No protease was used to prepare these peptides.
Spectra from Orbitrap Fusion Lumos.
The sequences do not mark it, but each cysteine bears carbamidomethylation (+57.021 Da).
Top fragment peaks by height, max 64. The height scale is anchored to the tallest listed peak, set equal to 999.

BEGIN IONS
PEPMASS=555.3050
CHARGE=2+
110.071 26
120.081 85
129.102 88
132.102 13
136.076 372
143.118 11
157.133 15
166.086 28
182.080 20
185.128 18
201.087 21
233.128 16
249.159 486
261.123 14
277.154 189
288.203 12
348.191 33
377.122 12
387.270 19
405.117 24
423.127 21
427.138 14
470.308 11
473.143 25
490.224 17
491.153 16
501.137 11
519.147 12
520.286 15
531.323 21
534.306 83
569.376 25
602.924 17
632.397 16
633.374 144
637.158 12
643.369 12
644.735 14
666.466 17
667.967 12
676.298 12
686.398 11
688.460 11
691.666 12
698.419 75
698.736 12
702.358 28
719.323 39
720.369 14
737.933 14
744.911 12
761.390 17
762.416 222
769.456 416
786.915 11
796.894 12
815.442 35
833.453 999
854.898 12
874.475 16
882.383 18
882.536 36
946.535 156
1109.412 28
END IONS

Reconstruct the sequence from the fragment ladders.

The precursor sits at m/z 555.3050 with charge 2+, so the neutral mass is 1108.595 Da.

Stepping through the y ions from the C-terminus, beginning from water plus a proton (19.018):
y1 132.102: +113.084 = L/I
y2 288.203: +156.101 = R
y3 387.270: +99.067 = V
y4 534.306: +147.036 = M(+15.99)
y5 633.374: +99.068 = V
y6 762.416: +129.042 = E
y7 833.453: +71.037 = A
y8 946.535: +113.082 = L/I
Beyond the last y ion, up to the whole peptide (MH+): 163.07 = Y

Reading from the N-terminal end, the b series starts at a proton (1.007):
b2 277.154: +276.147 = maybe L/I + Y; order not shown
b3 348.191: +71.037 = A

The peptide YLAEVM[Oxidation]VRL is the match, with a theoretical mass of 1108.595 Da. The mass differences alone cannot distinguish L from I.

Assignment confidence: 0.99
Peak annotations: [(132.102, "y1 +L"), (288.203, "y2 +R"), (387.270, "y3 +V"), (534.306, "y4 +M[Oxidation]"), (633.374, "y5 +V"), (762.416, "y6 +E"), (833.453, "y7 +A"), (946.535, "y8 +L"), (277.154, "b2 +YL"), (348.191, "b3 +A"), (470.308, "y4-CH4SO"), (569.376, "y5-CH4SO"), (698.419, "y6-CH4SO"), (769.456, "y7-CH4SO"), (815.442, "y7-H2O"), (882.536, "y8-CH4SO"), (249.159, "a2"), (157.133, "int(LA-CO)"), (185.128, "int(LA)"), (201.087, "int(AE)"), (136.076, "immonium Y")]